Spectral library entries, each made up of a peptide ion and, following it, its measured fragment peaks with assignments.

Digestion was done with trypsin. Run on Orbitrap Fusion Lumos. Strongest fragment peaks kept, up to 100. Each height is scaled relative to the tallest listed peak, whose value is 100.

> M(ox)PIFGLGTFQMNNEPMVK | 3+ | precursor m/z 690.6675
```text
159.076		16
175.119		20
178.245		10
183.149		13
185.092		10
185.164		10
187.071		8
198.087		8
201.123		16
204.086		14
211.144		11
215.138		9
229.098		14
229.118		10
242.150		16
246.181		15 "y2"
272.162		20 "int. LGT"
276.135		10
277.119		7
286.141		7
294.182		11 "b3-CH4SO"
302.098		9
318.181		8 "int. IFG"
328.169		14 "int. PMV"
358.179		13 "b3"
415.233		7 "int. PIFG"
453.212		7
474.273		84 "y4"
489.168		12
505.249		14 "b4"
528.222		7
528.315		7 "int. PIFGL"
562.271		12 "b5"
583.348		7
585.308		16 "y5-H2O"
603.312		12 "y5"
605.307		8
649.369		8
657.262		10
672.351		22
675.350		26 "b6"
681.358		9
699.342		13 "y6-H2O"
702.381		7
703.382		11
717.355		16 "y6"
718.378		19
732.369		21 "b7"
738.424		10
739.429		22
751.415		7
763.412		7
769.420		8 "b8-CH4SO"
770.350		16
801.449		9
810.381		9
814.367		7 "y7-NH3"
815.406		51 "b8-H2O"
827.397		13
831.403		39 "y7"
833.420		30 "b8"
841.421		8
847.440		12
866.480		8
867.482		23
869.414		40
910.478		7
917.480		12
918.465		7
940.479		22
945.421		8 "y8-NH3"
962.446		50 "y8"
964.469		7
980.553		7
982.493		33
1010.496		37
1025.496		7
1039.509		28
1055.484		9
1056.452		8
1067.599		21
1073.468		21 "y9-NH3"
1081.555		7
1090.505		10 "y9"
1109.558		16
1140.594		40
1150.542		7
1163.664		7
1164.648		44
1168.552		10
1169.571		7
1193.619		19
1250.594		7
1251.637		8
1267.621		13
1323.662		21
1379.731		100
1533.825		16
1620.855		15
1856.883		25
```
Conf.: 99%

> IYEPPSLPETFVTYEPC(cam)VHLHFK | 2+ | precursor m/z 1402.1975
```text
158.251		4
167.081		9 "int. PS-H2O"
178.244		11
185.091		7 "int. PS"
199.106		8 "int. EP-CO"
209.093		5 "int. EP-H2O"
227.103		11 "int. EP"
249.159		15 "a2"
251.152		5
254.908		5
264.134		11 "int. PPS-H2O"
277.153		19 "b2"
280.165		10 "int. PSL-H2O"
282.145		24 "int. PPS"
285.133		9 "int. HF"
293.113		5 "int. YE"
294.181		7 "y2"
298.175		9 "int. PSL"
299.172		4
367.234		39
370.192		5
375.162		7
377.216		17
390.166		5 "int. YEP"
393.175		7
395.228		46 "int. PPSL"
431.239		27 "y3"
475.214		8 "int. PETF"
494.225		12
506.262		6
524.274		6
544.324		14 "y4"
574.290		12
607.303		12 "int. PC(cam)VHL"
640.306		7
681.372		18 "y5"
687.330		10 "b6"
704.360		9
744.363		11
754.400		7
761.107		6
772.424		10 "a7"
800.420		25 "b7"
869.445		7
891.422		10
927.941		12
968.494		19
994.476		8
1020.491		7 "y8-NH3"
1037.531		100 "y8"
1166.570		10 "y9"
1167.559		13
1199.589		7 "y20(2+)"
1329.622		10 "y10"
1361.663		10
1430.675		48 "y11"
1460.638		14
1529.759		14 "y12"
1622.806		9
1676.806		10 "y13"
1778.839		8
2398.171		84 "y20"
```
Conf.: 99%

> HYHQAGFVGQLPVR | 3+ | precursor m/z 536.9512
```text
136.075		15 "Y immonium"
143.117		3
147.113		5
157.133		3
158.092		2 "y1-NH3"
175.090		6
175.119		20 "y1"
186.087		5 "int. GQ"
186.124		3 "y3(2+)"
197.128		3 "int. PV"
199.180		4
201.123		3
218.655		3
219.150		3
230.077		5
247.107		3
265.118		6
267.182		3
269.629		5
272.171		8
285.157		3 "int. VGQ"
299.062		16
301.130		6 "b2"
305.148		3
313.186		2
333.102		3
338.182		4
352.198		5
354.214		13 "y3-NH3"
363.113		3
369.175		10
369.224		34
369.248		6
371.240		29 "y3"
394.180		3
415.036		4
420.178		19 "b3-H2O"
438.190		9 "b3"
451.266		7
455.213		7
477.230		3
482.307		7
484.324		18 "y4"
504.109		3
532.287		12
541.250		4
550.333		10
560.270		5
566.250		33 "b4"
585.242		3
597.333		6
599.117		21
603.324		17
611.811		3
612.381		10 "y5"
632.334		8
637.288		23 "b5"
652.378		9 "y6-NH3"
655.342		3
669.404		100 "y6"
673.354		6
676.321		2
686.355		4
694.306		81 "b6"
704.318		3
710.365		25
718.370		4
719.049		5
730.375		5
731.401		12
732.380		3
748.398		3
758.430		3
760.366		4
768.472		33 "y7"
789.341		14
796.352		6
796.374		3
813.375		50 "a7"
814.391		3
824.343		3 "b7-NH3"
831.067		13
841.376		43 "b7"
844.488		4
846.414		4
847.409		12
858.432		8
861.417		5
870.394		23
874.416		6
888.413		10
915.537		8 "y8"
940.449		8 "b8"
941.434		21
952.438		4
959.454		9
972.562		20 "y9"
997.467		4 "b9"
1043.597		8 "y10"
1496.743		5
```
Conf.: 99%

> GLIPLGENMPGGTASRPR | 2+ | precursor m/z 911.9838
```text
171.113		3 "b2"
175.119		2 "y1"
183.149		5 "int. IP-CO"
211.144		3 "int. IP"
268.166		3 "int. PLG"
272.172		5 "y2"
274.188		3
284.197		3 "b3"
301.115		1 "int. GEN"
369.214		1
381.251		1 "b4"
397.209		4 "int. PLGE"
466.231		2
494.226		3
511.252		3 "int. PLGEN"
566.293		4
567.307		1
610.293		1
627.324		1
642.292		4 "int. PLGENM"
665.321		3 "y13(2+)"
727.379		1 "y7-NH3"
742.385		4
748.378		1
761.876		5 "y15-NH3(2+)"
784.405		2 "y8-NH3"
801.433		1 "y8"
838.452		3
854.459		1
856.463		4
864.433		1
880.474		2 "y9-H2O"
881.460		22 "y9-NH3"
898.485		19 "y9"
987.487		2
1012.496		3 "y10-NH3"
1029.532		4 "y10"
1101.549		1
1126.541		5 "y11-NH3"
1143.562		10 "y11"
1173.531		2
1230.595		1
1255.591		2 "y12-NH3"
1268.595		2
1269.608		3
1286.610		2
1294.600		1
1295.587		1
1312.609		9 "y13-NH3"
1329.633		5 "y13"
1365.664		2
1382.674		1
1383.668		8
1425.693		3 "y14-NH3"
1442.717		5 "y14"
1479.734		7
1495.741		2
1496.743		2
1497.746		4
1504.734		3
1505.718		2
1521.742		10
1521.766		3 "y15-H2O"
1522.745		16 "y15-NH3"
1539.772		70 "y15"
1551.795		2 "b16"
1620.833		1
1634.832		2 "y16-H2O"
1652.852		7 "y16"
1666.854		3
1778.938		3
1804.938		8
1822.960		100 "p"
```
Conf.: 99%

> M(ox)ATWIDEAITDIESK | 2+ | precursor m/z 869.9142
```text
147.113		12 "y1"
155.082		25 "b2-CH4SO"
159.092		20 "W immonium"
169.098		5
173.092		6 "int. AT"
175.119		18
178.246		13
183.112		5
183.150		6
185.092		8
187.144		6
191.085		32 "a2"
197.129		9
199.072		8 "int. TD-H2O"
199.108		9
201.124		15 "int. ID-CO"
213.087		9
213.160		6
217.083		9 "int. TD"
217.119		25 "y2-NH3"
219.080		100 "b2"
226.118		8
227.103		8
228.136		10
229.119		8 "int. ID"
234.145		27 "y2"
238.116		5
242.150		6
243.134		5 "int. IE"
245.077		8 "int. DE"
249.161		5
256.130		16 "b3-CH4SO"
258.092		7
258.123		10
260.140		16 "int. TW-CO"
268.166		6 "int. AIT-H2O"
270.124		8 "int. TW-H2O"
272.174		13
277.085		7
286.176		5 "int. AIT"
288.136		20 "int. TW"
302.118		33 "b3-H2O"
312.157		6 "int. ITD-H2O"
314.173		5 "int. EAI"
316.116		26 "int. DEA"
320.129		42 "b3"
330.168		17 "int. ITD"
341.219		6
345.179		23 "y3-H2O"
358.164		12 "int. IDE"
363.190		21 "y3"
369.158		6
380.207		5
398.177		9
401.207		17 "int. AITD"
415.196		10
424.196		7
429.202		35 "int. IDEA"
429.270		8
445.199		6 "int. DIES"
454.232		6
459.210		9 "int. TDIE"
460.203		11
476.275		30 "y4"
478.214		5
482.228		6
488.199		15 "b4-H2O"
494.225		5
502.202		5
512.239		12
530.244		11
544.225		10
569.292		7
591.302		33 "y5"
609.251		6
615.276		6
627.260		9
641.301		6
645.275		20
656.326		6
657.409		45
692.350		67 "y6"
698.304		9
716.332		7
733.368		5
734.322		9 "b6"
758.358		14
787.371		7
789.317		7
805.434		32 "y7"
828.388		7
852.447		11
876.468		36 "y8"
926.503		13
944.466		11
1005.514		28 "y9"
1120.546		83 "y10"
1201.563		9
1233.630		57 "y11"
1419.704		36 "y12"
```
Conf.: 99%

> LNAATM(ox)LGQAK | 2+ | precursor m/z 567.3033
```text
110.071		5
129.102		10 "y1-H2O"
130.086		5 "y1-NH3"
131.118		3
136.075		4
141.102		4
147.113		10 "y1"
158.092		12 "int. NA-CO"
175.119		8
183.113		35
186.087		15 "int. NA"
194.081		3
199.181		26
200.139		16 "a2"
201.123		8 "y2-NH3"
211.108		30 "b2-NH3"
218.150		13 "y2"
227.175		16
228.134		100 "b2"
243.134		6
249.091		7 "int. TM(ox)"
254.150		17
257.125		8 "int. NAA"
272.162		3
276.155		4
281.161		4 "b3-H2O"
282.145		11 "b3-NH3"
299.172		47 "b3"
320.128		4 "int. ATM(ox)"
325.187		34
328.198		6 "y3-H2O"
329.182		6 "y3-NH3"
342.208		4
346.209		10 "y3"
353.182		4 "b4-NH3"
356.218		9
362.173		3 "int. TM(ox)L"
370.208		6 "b4"
386.208		4
390.211		6
397.220		4
403.230		48 "y4"
414.245		36
436.221		6
445.728		9
446.211		3
453.242		3 "b5-H2O"
454.733		8
511.275		11
516.314		41 "y5"
536.281		3
547.256		4
551.305		30
554.292		5 "b6-CH4SO"
559.323		4
575.281		4
599.350		17 "y6-CH4SO"
600.280		4 "b6-H2O"
601.269		3 "b6-NH3"
618.293		7 "b6"
625.330		4
657.357		4
662.334		3
663.350		29 "y6"
680.347		29
689.331		7
696.362		3
700.401		70 "y7-CH4SO"
704.319		6
746.385		3 "y7-H2O"
747.372		5 "y7-NH3"
753.428		5
763.410		3
764.396		89 "y7"
771.434		53 "y8-CH4SO"
779.417		30
803.385		5
817.420		21 "y8-H2O"
824.456		8
835.433		68 "y8"
842.472		71 "y9-CH4SO"
888.457		21 "y9-H2O"
890.448		7
905.426		3
906.470		76 "y9"
908.459		50
916.454		9 "b9"
932.432		4
939.491		6
956.515		22 "y10-CH4SO"
967.479		4
985.484		5
1002.501		7 "y10-H2O"
1003.491		8 "y10-NH3"
1019.459		3
1020.506		19 "y10"
1021.525		16
1031.484		9
1034.563		7
1098.550		6
```
Conf.: 99%